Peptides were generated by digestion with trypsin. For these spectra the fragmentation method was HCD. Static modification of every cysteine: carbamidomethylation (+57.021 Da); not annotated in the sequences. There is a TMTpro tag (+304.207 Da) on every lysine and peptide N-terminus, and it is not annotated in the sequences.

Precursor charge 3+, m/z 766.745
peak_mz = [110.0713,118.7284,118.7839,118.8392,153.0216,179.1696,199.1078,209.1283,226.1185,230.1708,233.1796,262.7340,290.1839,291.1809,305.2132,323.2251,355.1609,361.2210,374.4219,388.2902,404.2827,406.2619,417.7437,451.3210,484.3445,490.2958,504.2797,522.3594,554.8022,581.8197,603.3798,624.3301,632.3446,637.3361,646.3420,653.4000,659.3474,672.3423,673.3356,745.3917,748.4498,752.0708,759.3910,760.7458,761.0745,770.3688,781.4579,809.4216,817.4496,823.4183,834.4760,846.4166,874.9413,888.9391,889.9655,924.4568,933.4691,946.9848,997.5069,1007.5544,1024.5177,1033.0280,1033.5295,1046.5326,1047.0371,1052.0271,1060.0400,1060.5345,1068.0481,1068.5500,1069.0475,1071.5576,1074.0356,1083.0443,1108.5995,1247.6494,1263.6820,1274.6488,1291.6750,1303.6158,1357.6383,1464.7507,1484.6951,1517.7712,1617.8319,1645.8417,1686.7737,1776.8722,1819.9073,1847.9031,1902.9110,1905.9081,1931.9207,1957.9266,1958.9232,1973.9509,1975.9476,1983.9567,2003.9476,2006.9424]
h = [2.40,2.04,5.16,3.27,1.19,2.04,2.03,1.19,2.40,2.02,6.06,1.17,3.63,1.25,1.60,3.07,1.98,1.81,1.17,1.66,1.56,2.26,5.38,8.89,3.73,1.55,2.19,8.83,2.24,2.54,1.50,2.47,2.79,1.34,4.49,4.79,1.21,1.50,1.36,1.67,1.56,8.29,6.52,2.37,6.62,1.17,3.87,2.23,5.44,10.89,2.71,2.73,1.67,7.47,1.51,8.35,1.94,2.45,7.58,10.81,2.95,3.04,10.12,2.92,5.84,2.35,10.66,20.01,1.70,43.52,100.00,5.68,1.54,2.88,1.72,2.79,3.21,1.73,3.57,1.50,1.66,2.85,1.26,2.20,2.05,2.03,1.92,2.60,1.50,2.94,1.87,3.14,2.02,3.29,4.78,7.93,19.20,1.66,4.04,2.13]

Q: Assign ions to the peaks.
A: [(451.3210, "y1 +K"), (522.3594, "y2 +A"), (653.4000, "y3 +M"), (781.4579, "y4 +Q"), (1007.5544, "y6 +PE"), (504.2797, "y6^2"), (1108.5995, "y7 +T"), (554.8022, "y7^2"), (1464.7507, "y10 +PQM"), (889.9655, "y13^2 +GTR"), (946.9848, "y14^2 +N"), (406.2619, "b1 +T"), (834.4760, "b5"), (417.7437, "b5^2"), (1291.6750, "b9"), (646.3420, "b9^2"), (1517.7712, "b11 +PE"), (759.3910, "b11^2"), (1645.8417, "b12 +Q"), (823.4183, "b12^2"), (1776.8722, "b13 +M"), (888.9391, "b13^2"), (1847.9031, "b14 +A"), (924.4568, "b14^2"), (817.4496, "b5-NH3"), (1274.6488, "b9-NH3"), (637.3361, "b9-H2O^2"), (1263.6820, "a9"), (1617.8319, "a12"), (1819.9073, "a14"), (760.7458, "prec-H2O^3"), (761.0745, "prec-NH3^3"), (355.1609, "int. PEQ"), (305.2132, "tag ion")]

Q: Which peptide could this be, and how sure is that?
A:
1. TNGTRPQMTPEQMAK [firm]

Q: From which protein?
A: Unconventional myosin-VI (Myo6, V9GX76), residues 1046 to 1060.

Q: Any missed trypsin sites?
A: The peptide contains none.